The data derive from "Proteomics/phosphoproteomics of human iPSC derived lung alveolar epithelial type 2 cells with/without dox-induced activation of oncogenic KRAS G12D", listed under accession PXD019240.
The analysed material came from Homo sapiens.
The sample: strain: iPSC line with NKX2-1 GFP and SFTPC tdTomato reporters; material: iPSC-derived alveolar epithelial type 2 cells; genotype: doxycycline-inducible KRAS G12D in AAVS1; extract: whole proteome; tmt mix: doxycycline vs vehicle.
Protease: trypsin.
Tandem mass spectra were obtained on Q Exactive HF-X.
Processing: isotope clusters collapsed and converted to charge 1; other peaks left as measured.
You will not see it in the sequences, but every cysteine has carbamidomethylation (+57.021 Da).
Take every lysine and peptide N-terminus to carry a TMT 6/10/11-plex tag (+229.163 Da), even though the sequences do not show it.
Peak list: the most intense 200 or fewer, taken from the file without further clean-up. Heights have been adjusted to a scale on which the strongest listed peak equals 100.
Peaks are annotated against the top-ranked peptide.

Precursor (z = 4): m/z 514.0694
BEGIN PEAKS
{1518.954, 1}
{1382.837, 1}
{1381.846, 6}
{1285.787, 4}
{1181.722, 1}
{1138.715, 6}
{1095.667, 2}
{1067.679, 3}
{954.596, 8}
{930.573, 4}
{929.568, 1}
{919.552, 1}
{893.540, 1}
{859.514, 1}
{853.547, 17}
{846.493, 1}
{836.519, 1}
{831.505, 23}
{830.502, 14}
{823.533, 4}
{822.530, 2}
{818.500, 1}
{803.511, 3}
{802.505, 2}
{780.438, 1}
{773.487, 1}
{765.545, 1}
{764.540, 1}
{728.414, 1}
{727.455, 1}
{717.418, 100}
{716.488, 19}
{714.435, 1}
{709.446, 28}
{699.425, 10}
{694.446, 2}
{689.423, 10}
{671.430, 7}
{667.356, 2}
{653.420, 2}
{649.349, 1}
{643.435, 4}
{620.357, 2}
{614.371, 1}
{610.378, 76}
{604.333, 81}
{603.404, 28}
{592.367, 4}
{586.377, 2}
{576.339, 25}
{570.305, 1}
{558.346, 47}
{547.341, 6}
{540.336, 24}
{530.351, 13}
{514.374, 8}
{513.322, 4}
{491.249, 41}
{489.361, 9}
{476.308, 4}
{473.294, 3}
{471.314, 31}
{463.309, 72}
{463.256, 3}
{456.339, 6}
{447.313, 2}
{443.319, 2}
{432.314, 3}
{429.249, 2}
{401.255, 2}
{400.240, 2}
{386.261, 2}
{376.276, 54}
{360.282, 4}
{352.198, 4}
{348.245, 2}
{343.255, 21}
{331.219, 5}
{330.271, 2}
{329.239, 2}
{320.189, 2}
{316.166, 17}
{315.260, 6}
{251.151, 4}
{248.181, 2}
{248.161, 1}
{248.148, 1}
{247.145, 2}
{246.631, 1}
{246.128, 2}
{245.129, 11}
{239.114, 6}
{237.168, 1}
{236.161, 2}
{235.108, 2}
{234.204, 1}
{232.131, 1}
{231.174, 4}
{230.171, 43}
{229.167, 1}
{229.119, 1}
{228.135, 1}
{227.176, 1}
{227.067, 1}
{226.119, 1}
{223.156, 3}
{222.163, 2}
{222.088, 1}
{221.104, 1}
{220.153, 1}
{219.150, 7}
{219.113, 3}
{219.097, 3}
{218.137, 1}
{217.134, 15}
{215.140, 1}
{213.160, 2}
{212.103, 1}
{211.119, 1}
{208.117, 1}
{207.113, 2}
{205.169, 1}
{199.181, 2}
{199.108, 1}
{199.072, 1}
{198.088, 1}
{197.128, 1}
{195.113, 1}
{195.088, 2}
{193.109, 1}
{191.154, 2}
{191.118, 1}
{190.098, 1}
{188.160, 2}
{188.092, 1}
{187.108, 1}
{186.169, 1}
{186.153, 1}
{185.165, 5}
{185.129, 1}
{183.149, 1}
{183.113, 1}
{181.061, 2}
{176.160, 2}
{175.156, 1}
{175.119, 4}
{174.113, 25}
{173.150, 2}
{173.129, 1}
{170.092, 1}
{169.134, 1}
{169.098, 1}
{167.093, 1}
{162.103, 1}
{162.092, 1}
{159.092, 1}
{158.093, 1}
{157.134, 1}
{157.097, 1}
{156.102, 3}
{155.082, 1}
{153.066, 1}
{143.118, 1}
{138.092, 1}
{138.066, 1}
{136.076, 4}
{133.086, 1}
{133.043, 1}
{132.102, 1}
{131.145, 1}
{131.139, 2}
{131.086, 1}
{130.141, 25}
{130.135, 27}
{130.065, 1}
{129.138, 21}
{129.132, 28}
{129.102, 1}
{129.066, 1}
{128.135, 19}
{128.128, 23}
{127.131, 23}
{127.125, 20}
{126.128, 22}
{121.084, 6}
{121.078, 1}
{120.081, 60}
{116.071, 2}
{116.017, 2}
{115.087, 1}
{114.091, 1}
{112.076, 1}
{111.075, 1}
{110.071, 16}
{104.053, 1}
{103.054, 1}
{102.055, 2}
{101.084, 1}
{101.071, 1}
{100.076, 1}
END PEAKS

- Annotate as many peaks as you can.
  * 101.071 = Imm-Q
* 110.071 = Imm-H
* 111.075 = Imm-H M+1
* 120.081 = Imm-F
* 121.084 = Imm-F M+1
* 126.128 = reporter ion
* 127.125 = reporter ion
* 127.131 = reporter ion
* 128.128 = reporter ion
* 128.135 = reporter ion
* 129.132 = reporter ion
* 129.138 = reporter ion
* 130.135 = reporter ion
* 130.141 = reporter ion
* 131.139 = reporter ion
* 131.145 = reporter ion
* 157.134 = internal AL-CO
* 185.129 = internal AL
* 191.118 = internal FA-CO
* 197.128 = internal LT-H2O
* 211.119 = internal TH-CO
* 215.140 = internal LT
* 217.134 = internal PF-CO
* 218.137 = internal PF-CO M+1
* 219.113 = internal FA
* 221.104 = internal TH-H2O
* 223.156 = internal HL-CO
* 228.135 = internal LN
* 230.171 = tag ion
* 231.174 = tag ion M+1
* 239.114 = internal TH
* 245.129 = internal PF
* 251.151 = internal HL
* 315.260 = a1
* 316.166 = internal PFA
* 343.255 = b1
* 352.198 = internal LTH
* 376.276 = y1
* 429.249 = internal LPFA
* 443.319 = a2
* 471.314 = b2
* 489.361 = y2
* 530.351 = a3
* 540.336 = b3-H2O
* 558.346 = b3
* 586.377 = y3-NH3
* 603.404 = y3
* 643.435 = a4
* 653.420 = b4-H2O
* 667.356 = internal PFALTH
* 671.430 = b4
* 716.488 = y4
* 717.418 = b11-NH3++
* 830.502 = b13-H2O++
* 836.519 = y5-NH3
* 853.547 = y5
* 954.596 = y6
* 1067.679 = y7
* 1138.715 = y8
* 1285.787 = y9

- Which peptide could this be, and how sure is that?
  1. LQSLPFALTHLNLK (prob. 99%)

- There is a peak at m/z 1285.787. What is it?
  The peak at m/z 1285.787 is the ion y9, which here means the last 9 residues (FALTHLNLK), charge 1+.

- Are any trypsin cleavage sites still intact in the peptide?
  No site was missed.